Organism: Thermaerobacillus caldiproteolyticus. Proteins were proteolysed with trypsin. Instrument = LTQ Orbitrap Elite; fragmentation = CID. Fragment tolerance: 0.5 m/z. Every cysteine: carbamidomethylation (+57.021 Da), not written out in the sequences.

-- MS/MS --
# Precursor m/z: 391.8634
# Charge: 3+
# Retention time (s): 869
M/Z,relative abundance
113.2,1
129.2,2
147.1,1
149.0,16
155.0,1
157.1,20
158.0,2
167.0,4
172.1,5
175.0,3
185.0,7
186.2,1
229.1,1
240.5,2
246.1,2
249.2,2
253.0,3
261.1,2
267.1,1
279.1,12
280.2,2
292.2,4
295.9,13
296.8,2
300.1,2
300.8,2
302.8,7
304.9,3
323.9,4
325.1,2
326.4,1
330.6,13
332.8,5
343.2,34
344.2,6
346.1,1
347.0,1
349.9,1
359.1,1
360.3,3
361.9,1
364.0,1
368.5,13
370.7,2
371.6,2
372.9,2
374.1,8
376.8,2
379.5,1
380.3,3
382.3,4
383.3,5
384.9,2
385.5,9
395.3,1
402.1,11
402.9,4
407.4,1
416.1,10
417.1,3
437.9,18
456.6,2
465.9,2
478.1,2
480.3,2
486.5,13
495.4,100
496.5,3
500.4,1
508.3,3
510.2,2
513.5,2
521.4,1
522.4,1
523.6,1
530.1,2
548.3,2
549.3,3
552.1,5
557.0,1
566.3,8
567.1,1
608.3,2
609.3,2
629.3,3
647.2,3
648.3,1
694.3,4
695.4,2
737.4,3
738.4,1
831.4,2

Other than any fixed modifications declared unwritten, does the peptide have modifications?
Nope.

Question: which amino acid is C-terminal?
The residue is arginine (R).

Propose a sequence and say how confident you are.
AIDHEQHPAR, probability 0.99

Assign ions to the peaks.
  157.1 a2 or y1-H2O
  175.0 y1
  185.0 b2
  300.1 b3
  330.6 y8(3+)
  343.2 y3
  368.5 y9(3+)
  416.1 b7(2+)
  437.9 y7(2+)
  480.3 y4
  486.5 y8-H2O(2+)
  495.4 y8(2+)
  566.3 b5
  567.1 b5+i
  694.3 b6
  695.4 b6+i
  737.4 y6
  738.4 y6+i

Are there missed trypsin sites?
It has none.

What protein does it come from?
3-ketoacyl-ACP reductase (HNR31_000995, A0A7W0BY41), residues 198 to 207.